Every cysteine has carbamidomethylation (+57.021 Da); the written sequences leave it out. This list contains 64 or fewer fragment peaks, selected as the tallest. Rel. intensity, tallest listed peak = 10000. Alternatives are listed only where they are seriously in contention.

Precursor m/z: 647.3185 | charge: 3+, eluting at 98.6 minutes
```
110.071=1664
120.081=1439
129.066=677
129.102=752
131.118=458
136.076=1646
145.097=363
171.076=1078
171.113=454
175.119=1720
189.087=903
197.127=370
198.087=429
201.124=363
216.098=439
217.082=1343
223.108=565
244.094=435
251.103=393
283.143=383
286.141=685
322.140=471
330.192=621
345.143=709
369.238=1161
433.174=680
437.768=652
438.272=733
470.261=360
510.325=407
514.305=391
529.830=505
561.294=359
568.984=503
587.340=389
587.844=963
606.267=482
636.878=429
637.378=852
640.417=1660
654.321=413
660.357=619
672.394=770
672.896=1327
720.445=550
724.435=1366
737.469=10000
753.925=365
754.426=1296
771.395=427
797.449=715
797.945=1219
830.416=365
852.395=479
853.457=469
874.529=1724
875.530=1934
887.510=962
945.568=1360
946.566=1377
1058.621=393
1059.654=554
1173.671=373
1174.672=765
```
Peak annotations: 175.119 y1 +R, 514.305 y4 +ELP, 724.435 y6 +PI, 887.510 y7 +Y, 120.081 imm F, 136.076 imm Y
Proposed peptide: LCTACFDGKYPIELPR (0.90)
Molecular formula: C86H134N22O25S2; Calculated monoisotopic mass: 1938.9332 Da; Mass error: +0.2 ppm; Matched intensity: 13%; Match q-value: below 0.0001; Protein's organism: Mycobacterium tuberculosis; Neutral mass: 1938.934 Da; Order not shown by the fragments: L1-K9, P11-I12, E13-P15
Probable second peptide in the scan: TDQSYAVDIAHPPAALLR (3+, m/z 646.67): 217.082 b2, 345.143 b3, 640.417 y6, 737.469 y7, 874.529 y8, 945.568 y9, 1173.671 y11

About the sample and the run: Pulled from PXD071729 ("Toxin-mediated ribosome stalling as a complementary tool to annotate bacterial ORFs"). The sample material stems from Mycobacterium tuberculosis H37Rv. The digest was prepared with trypsin. MS used: Orbitrap Eclipse.